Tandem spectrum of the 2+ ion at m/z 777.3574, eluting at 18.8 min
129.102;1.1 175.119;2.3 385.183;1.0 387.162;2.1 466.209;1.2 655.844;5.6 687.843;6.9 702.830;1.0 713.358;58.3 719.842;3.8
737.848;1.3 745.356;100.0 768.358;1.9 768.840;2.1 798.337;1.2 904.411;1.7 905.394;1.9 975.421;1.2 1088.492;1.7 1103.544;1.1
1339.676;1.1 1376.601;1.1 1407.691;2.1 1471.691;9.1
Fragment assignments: {"175.119": "y1", "387.162": "b3", "466.209": "y4", "687.843": "y12-64^2", "719.842": "y12^2", "745.356": "parent-64^2", "768.840": "parent-17^2", "798.337": "b7-64", "975.421": "b8", "1103.544": "y10-64"}
Potential peptides:
* DRDAQM(+15.99)EIIGSM(+15.99)R | fairly high
PTMs: oxidation on M6 and oxidation on M12
Elemental formula: C60H104N20O24S2
Theoretical neutral mass: 1552.6974 Da
Error: +1.8 ppm
Intensity explained: 58%
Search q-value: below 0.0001
Residues the ladder does not order: R2-D3, A4-I8, G10-M12

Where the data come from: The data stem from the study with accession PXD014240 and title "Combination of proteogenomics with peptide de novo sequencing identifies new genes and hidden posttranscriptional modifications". The sample comes from Sordaria macrospora. Conditions of this sample: strain: R19027 (wild type); genotype: wild type; genome: PRJNA391581; material: mycelium; time: 7 days; medium: BMM liquid medium; method: trypsin digestion, pH 8. The proteins had been digested by trypsin.